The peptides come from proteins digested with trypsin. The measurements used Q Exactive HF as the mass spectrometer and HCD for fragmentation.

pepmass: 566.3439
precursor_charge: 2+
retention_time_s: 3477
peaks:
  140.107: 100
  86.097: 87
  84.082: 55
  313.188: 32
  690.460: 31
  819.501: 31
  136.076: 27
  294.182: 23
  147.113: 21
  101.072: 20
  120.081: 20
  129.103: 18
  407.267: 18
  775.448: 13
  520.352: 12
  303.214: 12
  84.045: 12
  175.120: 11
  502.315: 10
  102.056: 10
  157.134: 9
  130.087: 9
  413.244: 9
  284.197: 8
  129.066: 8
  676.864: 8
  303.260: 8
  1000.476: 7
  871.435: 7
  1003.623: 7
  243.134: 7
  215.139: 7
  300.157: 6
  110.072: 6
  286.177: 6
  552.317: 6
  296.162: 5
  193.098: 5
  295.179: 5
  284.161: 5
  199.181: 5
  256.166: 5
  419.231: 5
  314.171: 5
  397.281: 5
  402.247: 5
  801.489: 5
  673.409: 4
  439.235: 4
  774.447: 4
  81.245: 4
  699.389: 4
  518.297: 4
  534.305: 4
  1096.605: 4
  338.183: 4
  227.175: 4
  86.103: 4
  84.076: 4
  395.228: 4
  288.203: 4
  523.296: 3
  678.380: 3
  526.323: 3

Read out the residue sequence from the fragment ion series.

The precursor, m/z 566.3439 with charge state 2+, has neutral mass 1130.673 Da.

y series from the C-terminal end, starting value H2O + H+ (19.018):
y1 147.113: +128.095 = K
y2 294.182: +147.069 = F
y3 407.267: +113.085 = L/I
y4 520.352: +113.085 = L/I
y6 690.460: +170.108 = maybe A + V, or G + L/I; order not shown
y7 819.501: +129.041 = E
y ion 1003.623: +184.122 = maybe A + L/I; order not shown
From the final y ion to the full peptide (MH+): 128.06 = maybe Q, or A + G; order not shown

b series, read from the N-terminus, beginning at a proton (1.007):
b ion 129.066: +128.059 = maybe Q, or A + G; order not shown
b ion 313.188: +184.122 = maybe A + L/I; order not shown

What the steps support is [gap 128.059][gap 184.122]E[gap 170.108]LLFK; they leave the rest open. Leu and Ile weigh the same, so both are written L.

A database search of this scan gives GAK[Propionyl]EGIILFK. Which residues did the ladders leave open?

Gap 128.059 -> GA (128.059)
Gap 184.122 -> K[Propionyl] (184.121)
Gap 170.108 -> GI (170.106)
The peptide's calculated mass is 1130.670 Da.

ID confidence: 90%
Fragment annotation:
147.113 → y1
294.182 → y2
407.267 → y3
520.352 → y4
690.460 → y6
819.501 → y7
1003.623 → y8
502.315 → y8^2
129.066 → b2
313.188 → b3
129.103 → y1-H2O
130.087 → y1-NH3
801.489 → y7-H2O
295.179 → b3-H2O
296.162 → b3-NH3
101.072 → a2
199.181 → internal II-CO
227.175 → internal II
256.166 → internal AK[Propionyl]
284.197 → internal GII
286.177 → internal K[Propionyl]E-CO
300.157 → internal EGI
314.171 → internal K[Propionyl]E
397.281 → internal GIIL
413.244 → internal EGII
84.045 → immonium E-H2O
84.082 → immonium K-NH3
86.097 → immonium L/I
102.056 → immonium E
120.081 → immonium F